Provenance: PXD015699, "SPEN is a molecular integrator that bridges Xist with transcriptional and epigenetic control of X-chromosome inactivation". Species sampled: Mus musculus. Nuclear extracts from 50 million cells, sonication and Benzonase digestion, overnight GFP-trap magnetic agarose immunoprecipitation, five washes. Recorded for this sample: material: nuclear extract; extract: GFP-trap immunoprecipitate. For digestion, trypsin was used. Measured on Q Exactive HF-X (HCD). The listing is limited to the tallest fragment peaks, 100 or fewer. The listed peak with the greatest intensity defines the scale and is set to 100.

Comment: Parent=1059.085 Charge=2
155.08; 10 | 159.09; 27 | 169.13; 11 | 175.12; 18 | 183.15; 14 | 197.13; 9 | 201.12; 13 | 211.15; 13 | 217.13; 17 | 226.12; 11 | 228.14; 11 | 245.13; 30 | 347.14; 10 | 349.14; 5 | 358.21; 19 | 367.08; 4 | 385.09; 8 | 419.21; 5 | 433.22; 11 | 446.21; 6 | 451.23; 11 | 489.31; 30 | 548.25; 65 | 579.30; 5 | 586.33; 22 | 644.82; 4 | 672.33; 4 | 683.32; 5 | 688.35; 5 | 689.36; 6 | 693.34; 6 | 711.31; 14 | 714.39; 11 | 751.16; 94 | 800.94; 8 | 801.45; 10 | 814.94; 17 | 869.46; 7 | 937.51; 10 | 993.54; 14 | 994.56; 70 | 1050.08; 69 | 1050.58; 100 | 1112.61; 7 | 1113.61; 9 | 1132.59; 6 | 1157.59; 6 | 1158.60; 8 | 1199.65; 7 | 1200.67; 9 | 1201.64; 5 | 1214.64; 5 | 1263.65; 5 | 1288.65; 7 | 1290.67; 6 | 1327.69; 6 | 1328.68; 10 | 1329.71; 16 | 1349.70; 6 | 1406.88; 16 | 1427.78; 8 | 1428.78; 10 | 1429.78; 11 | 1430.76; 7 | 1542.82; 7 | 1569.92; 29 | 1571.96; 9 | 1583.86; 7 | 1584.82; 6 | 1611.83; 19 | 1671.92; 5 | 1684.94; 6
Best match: EFRDYPPLRMPIIPFLL
Probability correct: 0.90
Mods: none; Calculated mass: 2116.1543 Da; Intensity explained: 54%; Bonds covered: 6 of 16; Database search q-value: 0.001; Organism: Mus musculus; Precursor neutral mass: 2116.155 Da; Order not shown by the fragments: F2-R3, P6-I13, P14-L16
Annotated peaks:
183.15 → PL-CO internal
211.15 → PL internal
217.13 → PF-CO internal
245.13 → PF internal
358.21 → IPF internal
419.21 → FRD internal
433.22 → b3
489.31 → y4
548.25 → b4
579.30 → b9-NH3++
644.82 → b10-NH3++
683.32 → a5
693.34 → b11-NH3++
711.31 → b5
814.94 → b13++
993.54 → b16++
994.56 → y16++
1050.08 → precursor-H2O++
1050.58 → precursor-NH3++
1157.59 → b9-NH3
1158.60 → b9-NH3 iso1
1406.88 → y12
1569.92 → y13
1611.83 → b13-NH3
1684.94 → y14